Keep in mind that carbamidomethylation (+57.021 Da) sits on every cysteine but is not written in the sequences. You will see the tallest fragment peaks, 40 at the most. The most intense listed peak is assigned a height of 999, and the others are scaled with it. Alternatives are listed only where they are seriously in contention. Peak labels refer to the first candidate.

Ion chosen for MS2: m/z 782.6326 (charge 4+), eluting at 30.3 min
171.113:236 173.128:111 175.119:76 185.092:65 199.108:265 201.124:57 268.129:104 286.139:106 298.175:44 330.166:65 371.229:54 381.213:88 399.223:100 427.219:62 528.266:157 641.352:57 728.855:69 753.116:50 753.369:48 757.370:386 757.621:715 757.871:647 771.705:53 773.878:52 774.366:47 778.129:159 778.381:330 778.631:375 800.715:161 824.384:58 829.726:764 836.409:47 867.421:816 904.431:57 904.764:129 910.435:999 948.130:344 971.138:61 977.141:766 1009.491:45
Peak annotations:
mz,ion
175.12,y1
836.41,y14 2+
771.71,y19 3+
800.72,y20 3+
829.73,y21 3+
867.42,y22 3+
910.44,y23 3+
948.13,y24 3+
977.14,y25 3+
1009.49,y26 3+
757.37,y26 4+
199.11,b2
286.14,b3
399.22,b4
528.27,b5
641.35,b6
728.86,b13 2+
268.13,b3-H2O
381.21,b4-H2O
171.11,a2
371.23,a4
778.13,precursor-H2O 4+
778.38,precursor-NH3 4+
173.13,int SL-CO
185.09,int PS
201.12,int SL
298.18,int PSL
330.17,int SLE
427.22,int PSLE
757.62,y26 4+ 13C
757.87,y26 4+ 13C2
778.63,precursor-NH3 4+ 13C
Putative peptide: TPSLEISSNNQERPTNREETGIICPER
How sure: good
Error: +0.4 ppm
Matched intensity: 94%
Observed mass: 3126.501 Da
Order not fixed by the main ion series: N9-R13, P14-E26

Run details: Conditions of this sample: run type: standard. The method of fragmentation was HCD. These are synthetic peptides, not a digest.